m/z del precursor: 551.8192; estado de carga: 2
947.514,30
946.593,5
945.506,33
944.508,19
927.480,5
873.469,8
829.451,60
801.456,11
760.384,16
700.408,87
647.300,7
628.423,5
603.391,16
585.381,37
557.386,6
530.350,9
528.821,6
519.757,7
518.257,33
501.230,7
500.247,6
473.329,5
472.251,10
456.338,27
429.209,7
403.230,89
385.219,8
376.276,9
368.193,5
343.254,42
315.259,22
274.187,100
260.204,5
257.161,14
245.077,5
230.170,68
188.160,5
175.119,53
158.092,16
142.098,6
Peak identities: 175.119 = y1+ +R; 274.187 = y2+ +V; 403.230 = y3+ +E; 518.257 = y4+ +D; 647.300 = y5+ +E; 760.384 = y6+ +L; 343.254 = b1+ +[+229.1629]-L; 456.338 = b2+ +L; 585.381 = b3+ +E; 700.408 = b4+ +D; 829.451 = b5+ +E; 158.092 = y1-NH3+; 257.161 = y2-NH3+; 385.219 = y3-H2O+; 500.247 = y4-H2O+; 501.230 = y4-NH3+; 315.259 = a1+; 557.386 = a3+; 801.456 = a5+; 245.077 = int. ED; 230.170 = whole tag
Best match: [+229.1629]-LLEDEVR
Est. probability: 99%
Formula: C45[13C]4H84N11[15N]O16
Theoretical neutral mass: 1101.6233 Da
Cleavages seen: 6 of 6
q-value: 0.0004
Measured neutral mass: 1101.624 Da

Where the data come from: Species sampled: Drosophila melanogaster. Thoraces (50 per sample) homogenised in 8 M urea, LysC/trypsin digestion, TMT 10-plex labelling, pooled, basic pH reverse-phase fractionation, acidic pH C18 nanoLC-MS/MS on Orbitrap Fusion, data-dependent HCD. Proteins were proteolysed with trypsin. The peptide ions were fragmented by HCD; the mass spectrometer was Orbitrap Fusion.